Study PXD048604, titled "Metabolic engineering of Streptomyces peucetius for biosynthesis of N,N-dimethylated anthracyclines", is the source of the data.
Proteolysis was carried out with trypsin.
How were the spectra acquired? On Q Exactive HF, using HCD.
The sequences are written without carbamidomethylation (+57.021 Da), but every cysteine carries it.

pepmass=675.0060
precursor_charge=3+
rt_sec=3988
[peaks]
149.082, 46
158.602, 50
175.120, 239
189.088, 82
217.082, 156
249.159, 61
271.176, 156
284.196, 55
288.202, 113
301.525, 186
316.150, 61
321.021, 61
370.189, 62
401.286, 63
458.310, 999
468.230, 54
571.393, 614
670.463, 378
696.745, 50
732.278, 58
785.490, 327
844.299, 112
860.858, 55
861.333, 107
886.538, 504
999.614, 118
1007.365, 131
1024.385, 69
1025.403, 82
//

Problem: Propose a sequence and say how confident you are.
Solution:
1. TDNSQGEEYLTDVLGILR: near certain

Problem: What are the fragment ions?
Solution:
175.120  y1
288.202  y2
401.286  y3
458.310  y4
571.393  y5
670.463  y6
785.490  y7
886.538  y8
999.614  y9
217.082  b2
732.278  b7
861.333  b8
1024.385  b9
271.176  y2-NH3
844.299  b8-NH3
1007.365  b9-NH3
189.088  a2
284.196  int LGI
316.150  int TDV

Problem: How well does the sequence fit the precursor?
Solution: Theory gives m/z 675.0041; the error is then +2.8 ppm.

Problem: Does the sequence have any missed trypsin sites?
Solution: Missed cleavages: none.

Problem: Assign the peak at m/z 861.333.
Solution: The ion b8 accounts for m/z 861.333: the first 8 residues (TDNSQGEE), charge 1+.

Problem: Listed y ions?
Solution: y1, y2, y3, y4, y5, y6, y7, y8 and y9.